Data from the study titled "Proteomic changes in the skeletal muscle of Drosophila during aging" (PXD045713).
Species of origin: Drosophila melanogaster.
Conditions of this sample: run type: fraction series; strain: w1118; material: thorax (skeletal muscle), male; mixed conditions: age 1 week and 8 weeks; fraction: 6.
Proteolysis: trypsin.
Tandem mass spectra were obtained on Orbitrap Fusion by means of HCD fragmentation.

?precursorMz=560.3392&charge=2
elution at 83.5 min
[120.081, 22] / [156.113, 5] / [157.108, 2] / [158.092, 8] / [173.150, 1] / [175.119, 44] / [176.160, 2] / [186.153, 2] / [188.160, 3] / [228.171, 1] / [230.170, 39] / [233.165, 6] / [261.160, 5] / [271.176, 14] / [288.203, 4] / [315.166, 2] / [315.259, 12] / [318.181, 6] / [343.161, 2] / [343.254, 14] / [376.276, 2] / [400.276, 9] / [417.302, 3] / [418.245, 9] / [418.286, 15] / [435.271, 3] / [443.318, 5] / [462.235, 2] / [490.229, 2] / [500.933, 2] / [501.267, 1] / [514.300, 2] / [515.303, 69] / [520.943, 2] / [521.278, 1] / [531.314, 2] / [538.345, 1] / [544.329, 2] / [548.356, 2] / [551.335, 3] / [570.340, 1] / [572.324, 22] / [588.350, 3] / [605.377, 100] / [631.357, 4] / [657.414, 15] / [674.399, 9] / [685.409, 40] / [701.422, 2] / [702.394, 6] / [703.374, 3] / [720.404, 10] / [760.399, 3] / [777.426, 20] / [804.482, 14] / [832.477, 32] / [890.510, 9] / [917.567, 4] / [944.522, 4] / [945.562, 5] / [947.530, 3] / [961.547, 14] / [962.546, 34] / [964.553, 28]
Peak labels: y1 175.119 | y2 288.203 | y3 435.271 | y4 548.356 | y5 605.377 | y6 720.404 | y7 777.426 | b1 343.254 | b2 400.276 | b3 515.303 | b4 572.324 | b5 685.409 | b6 832.477 | b7 945.562 | y1-H2O 157.108 | y1-NH3 158.092 | y2-NH3 271.176 | y3-NH3 418.245 | y5-NH3 588.350 | y6-H2O 702.394 | y6-NH3 703.374 | y7-NH3 760.399 | a1 315.259 | a4 544.329 | a5 657.414 | a6 804.482 | a7 917.567 | precursor-H2O²⁺ 551.335 | internal LF-CO 233.165 | internal LF 261.160 | internal GLF 318.181 | internal GDGL 343.161 | imm(F) 120.081 | whole tag 230.170
Peptide: [TMT6plex]-LGDGLFLR
Probability: 99%
Also possible: -
PTMs: a TMT 6/10/11-plex tag on the N-terminus | Formula: C49[13C]4H87N12[15N]O13 | Mass error: -1.1 ppm | Explained intensity: 77% | Taxon: Drosophila melanogaster | Measured neutral mass: 1118.664 Da